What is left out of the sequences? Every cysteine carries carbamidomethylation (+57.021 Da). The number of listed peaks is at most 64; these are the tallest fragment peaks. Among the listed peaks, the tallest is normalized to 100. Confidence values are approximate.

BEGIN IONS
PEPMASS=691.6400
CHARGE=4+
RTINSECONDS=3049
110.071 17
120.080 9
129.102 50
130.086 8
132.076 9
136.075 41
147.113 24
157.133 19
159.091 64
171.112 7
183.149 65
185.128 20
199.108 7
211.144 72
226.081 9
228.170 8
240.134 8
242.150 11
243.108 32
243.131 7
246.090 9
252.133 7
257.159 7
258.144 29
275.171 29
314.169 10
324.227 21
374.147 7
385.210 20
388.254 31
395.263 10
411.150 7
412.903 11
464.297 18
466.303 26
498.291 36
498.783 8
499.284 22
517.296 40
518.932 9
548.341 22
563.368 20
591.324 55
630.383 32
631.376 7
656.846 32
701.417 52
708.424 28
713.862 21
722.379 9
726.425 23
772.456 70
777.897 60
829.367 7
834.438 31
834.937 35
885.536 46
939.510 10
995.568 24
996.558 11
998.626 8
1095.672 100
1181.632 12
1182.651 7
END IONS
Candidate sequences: {"VKHVVYPTAWMNQLPLLAAIEIQK selected as M+1": "90%"}
Modified residues: none
Formula: C130H208N32O32S
Theoretical neutral mass: 2761.5353 Da
Bond coverage: 19 of 23
Source protein: Biotinidase (BTD, P43251)
Organism: Homo sapiens
Precursor neutral mass: 2762.531 Da (M+1 peak)
Fragment annotation: 147.113 y1, 275.171 y2, 388.254 y3, 517.296 y4, 630.383 y5, 701.417 y6, 772.456 y7, 885.536 y8, 998.626 y9, 1095.672 y10, 548.341 y10++, 228.170 b2, 464.297 b4, 563.368 b5, 726.425 b6, 995.568 b9, 498.291 b9++, 1181.632 b10, 591.324 b10++, 656.846 b11++, 713.862 b12++, 777.897 b13++, 518.932 b13+++, 834.438 b14++, 939.510 b16++, 129.102 y1-H2O, 130.086 y1-NH3, 257.159 y2-H2O, 258.144 y2-NH3, 499.284 y4-H2O, 211.144 b2-NH3, 708.424 b6-H2O, 157.133 int(LA-CO), 171.112 int(PT-CO), 185.128 int(LA), 199.108 int(PT), 242.150 int(QL), 243.108 int(NQ), 243.131 int(IE), 246.090 int(MN), 314.169 int(AIE), 324.227 int(LPL), 374.147 int(MNQ), 385.210 int(AAIE), 395.263 int(PLLA), 466.303 int(PLLAA), 110.071 imm. H, 136.075 imm. Y, 159.091 imm. W, 834.937 b14++ iso1

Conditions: Species: Homo sapiens. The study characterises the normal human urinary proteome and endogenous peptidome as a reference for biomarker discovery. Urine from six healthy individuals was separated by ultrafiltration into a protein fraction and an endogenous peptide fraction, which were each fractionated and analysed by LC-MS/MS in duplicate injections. Sample conditions: material: urine; clinical group: healthy; extract: protein fraction (ultrafiltration retentate, digested); fraction: fraction 7-9; method: LC-MS/MS, Q Exactive. The fragmentation method was HCD.